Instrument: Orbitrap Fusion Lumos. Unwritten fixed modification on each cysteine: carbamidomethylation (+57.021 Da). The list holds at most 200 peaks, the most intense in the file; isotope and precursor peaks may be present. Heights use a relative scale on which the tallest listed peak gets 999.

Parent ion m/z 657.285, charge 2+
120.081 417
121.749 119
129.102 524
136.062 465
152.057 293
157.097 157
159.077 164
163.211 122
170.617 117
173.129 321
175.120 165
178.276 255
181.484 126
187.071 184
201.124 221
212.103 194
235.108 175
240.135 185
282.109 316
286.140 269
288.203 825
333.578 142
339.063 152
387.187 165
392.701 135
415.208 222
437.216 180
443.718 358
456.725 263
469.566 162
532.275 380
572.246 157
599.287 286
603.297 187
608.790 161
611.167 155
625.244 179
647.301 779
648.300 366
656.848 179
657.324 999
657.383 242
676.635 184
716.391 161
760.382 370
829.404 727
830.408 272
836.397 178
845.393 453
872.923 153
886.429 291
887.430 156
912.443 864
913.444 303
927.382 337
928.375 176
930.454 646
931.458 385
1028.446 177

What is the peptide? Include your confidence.
1. ADVTS[Phospho]LDEDLR [99%]

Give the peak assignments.
288.203 y2, 647.301 y5, 829.404 y7-H3PO4, 930.454 y8-H3PO4, 931.458 y8-H3PO4 iso1, 532.275 y4, 760.382 y6, 648.300 y5 iso1, 927.382 y7, 830.408 y7-H3PO4 iso1, 286.140 b3, 415.208 y7-H3PO4^2+, 187.071 b2, 1028.446 y8, 928.375 y7 iso1, 387.187 b4, 175.120 y1, 159.077 a2

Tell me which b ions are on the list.
b2, b3 and b4.

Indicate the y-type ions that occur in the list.
y1, y2, y4, y5, y6, y7 and y8.